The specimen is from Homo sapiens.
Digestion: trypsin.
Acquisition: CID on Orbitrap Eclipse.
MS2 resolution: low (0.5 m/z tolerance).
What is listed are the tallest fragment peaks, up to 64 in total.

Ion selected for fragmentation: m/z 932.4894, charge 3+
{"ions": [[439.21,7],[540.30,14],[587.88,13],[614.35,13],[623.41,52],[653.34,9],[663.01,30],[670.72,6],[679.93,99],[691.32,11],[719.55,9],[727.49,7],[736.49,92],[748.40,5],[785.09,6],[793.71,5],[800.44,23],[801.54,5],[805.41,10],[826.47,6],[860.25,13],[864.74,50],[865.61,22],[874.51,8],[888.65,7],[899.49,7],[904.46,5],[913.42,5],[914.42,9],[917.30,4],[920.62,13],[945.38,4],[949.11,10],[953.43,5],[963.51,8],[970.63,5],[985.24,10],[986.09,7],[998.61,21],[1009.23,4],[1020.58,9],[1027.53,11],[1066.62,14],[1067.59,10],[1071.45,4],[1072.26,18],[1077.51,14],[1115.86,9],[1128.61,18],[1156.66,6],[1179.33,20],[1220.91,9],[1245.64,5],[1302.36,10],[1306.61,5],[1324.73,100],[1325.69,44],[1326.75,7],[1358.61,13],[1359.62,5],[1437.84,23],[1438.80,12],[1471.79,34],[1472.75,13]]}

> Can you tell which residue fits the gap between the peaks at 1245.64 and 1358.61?
The separation is 112.97, consistent with leucine or isoleucine (L/I) at residue mass 113.08.

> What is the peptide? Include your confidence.
[TMTpro]-EEGAGGSAGGPALLPAEGAVFLTTYR, very strong

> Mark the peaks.
y12: 1324.73
b13 2+: 679.93
b14 2+: 736.49
b12 2+: 623.41
y12 M+1: 1325.69
b14: 1471.79
y12 2+: 663.01
y6: 800.44
y13: 1437.84
b20 2+: 998.61
b23 2+: 1179.33
b22 2+: 1128.61
b21 2+: 1072.26
y4: 540.30
b10: 1077.51
b11 2+: 587.88
b14 M+1: 1472.75
b13: 1358.61
y16 2+: 860.25
y11 2+: 614.35
y13 M+1: 1438.80
y9: 1027.53
b4: 691.32
b25-H2O 2+: 1302.36
b19 2+: 949.11
b6: 805.41
b24-H2O 2+: 1220.91
y5: 653.34
y13 2+: 719.55
b9: 1020.58
b7-H2O: 874.51
b8: 963.51
y17 2+: 888.65
y3: 439.21
b14-H2O 2+: 727.49
y7: 899.49
b15 2+: 785.09
y8: 970.63
b5: 748.40
b18-H2O 2+: 904.46
b13 M+1: 1359.62
b18 2+: 913.42
y6 M+1: 801.54
y8-NH3: 953.43
b12: 1245.64
y12-H2O: 1306.61
b8-H2O: 945.38
y18 2+: 917.30

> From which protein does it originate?
Myotubularin-related protein 5 (SBF1, O95248), residues 911 to 936.

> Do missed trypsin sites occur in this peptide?
Missed cleavages: none.